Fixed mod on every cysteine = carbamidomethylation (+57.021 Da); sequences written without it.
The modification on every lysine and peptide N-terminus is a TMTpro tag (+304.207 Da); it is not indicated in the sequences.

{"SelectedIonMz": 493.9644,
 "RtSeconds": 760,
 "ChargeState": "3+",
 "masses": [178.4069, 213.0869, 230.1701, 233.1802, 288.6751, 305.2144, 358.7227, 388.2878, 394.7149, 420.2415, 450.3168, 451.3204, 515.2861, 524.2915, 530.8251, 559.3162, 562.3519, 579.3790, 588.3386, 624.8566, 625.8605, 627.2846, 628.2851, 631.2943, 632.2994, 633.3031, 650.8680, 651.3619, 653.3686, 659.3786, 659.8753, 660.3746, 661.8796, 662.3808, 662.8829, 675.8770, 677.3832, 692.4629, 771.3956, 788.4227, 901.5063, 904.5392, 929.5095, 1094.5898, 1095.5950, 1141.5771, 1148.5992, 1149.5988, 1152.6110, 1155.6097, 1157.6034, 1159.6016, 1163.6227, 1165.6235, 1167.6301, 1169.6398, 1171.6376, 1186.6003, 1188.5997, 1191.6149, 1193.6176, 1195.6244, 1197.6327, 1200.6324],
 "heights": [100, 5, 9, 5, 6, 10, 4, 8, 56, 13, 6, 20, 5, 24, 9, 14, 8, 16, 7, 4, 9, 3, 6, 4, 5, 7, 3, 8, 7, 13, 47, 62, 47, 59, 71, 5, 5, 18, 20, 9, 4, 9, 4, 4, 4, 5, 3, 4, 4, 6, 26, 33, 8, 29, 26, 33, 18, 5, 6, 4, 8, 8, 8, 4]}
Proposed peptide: DRPDIQK (very high)
Precursor error: +0.8 ppm | Share of listed intensity explained: 22% | Bonds covered: 5 of 6 | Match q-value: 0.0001
Peaks accounted for:
- b2++, 288.68
- intact tag, 305.21
- b4++, 394.71
- b1, 420.24
- y1, 451.32
- b6++, 515.29
- y6++, 530.83
- b2-NH3, 559.32
- y2-NH3, 562.35
- y2, 579.38
- y3, 692.46
- b4-NH3, 771.40
- b4, 788.42
- b5, 901.51
- y5, 904.54

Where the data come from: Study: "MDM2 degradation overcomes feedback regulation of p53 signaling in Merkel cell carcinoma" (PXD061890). The sample comes from Homo sapiens. The proteins underwent trypsin digestion. The measurements used Orbitrap Fusion Lumos as the mass spectrometer and HCD for fragmentation.